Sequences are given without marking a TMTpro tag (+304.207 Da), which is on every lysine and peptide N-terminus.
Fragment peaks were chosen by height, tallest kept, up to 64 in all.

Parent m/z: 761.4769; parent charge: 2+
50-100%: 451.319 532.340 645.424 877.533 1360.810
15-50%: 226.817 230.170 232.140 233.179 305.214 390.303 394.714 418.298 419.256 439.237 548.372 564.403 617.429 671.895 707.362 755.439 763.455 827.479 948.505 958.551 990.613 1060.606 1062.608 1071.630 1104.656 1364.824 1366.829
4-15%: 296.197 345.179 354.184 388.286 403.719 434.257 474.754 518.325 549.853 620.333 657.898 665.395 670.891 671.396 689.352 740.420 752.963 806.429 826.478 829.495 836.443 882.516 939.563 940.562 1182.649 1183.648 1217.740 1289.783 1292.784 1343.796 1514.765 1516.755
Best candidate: LNLPSEIK
P(correct): 50%
Next best: LNIPSEIK - 50%
Measured neutral mass: 1520.939 Da
Identified fragments for the leading candidate: 305.214 (cleaved tag); 390.303 (a(1)); 418.298 (b(1)); 451.319 (y(1)); 532.340 (b(2)); 564.403 (y(2)); 617.429 (a(3)); 645.424 (b(3)); 752.963 (p-NH3++); 763.455 (y(4)-NH3); 877.533 (y(5)); 958.551 (b(6)); 990.613 (y(6)); 1071.630 (b(7)); 1104.656 (y(7))
Another precursor seems to contribute: NVFKNEIAPVVVEGR, 3+, precursor 760.45. Ions: 232.140 (y(2)); 518.325 (b(2)); 665.395 (b(3)); 755.439 (y(7)); 826.478 (y(8)); 939.563 (y(9)); 1182.649 (y(11))

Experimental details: Biological source: Bdellovibrio bacteriovorus HD100. Digestion was done with trypsin. Spectra from Orbitrap Fusion Lumos.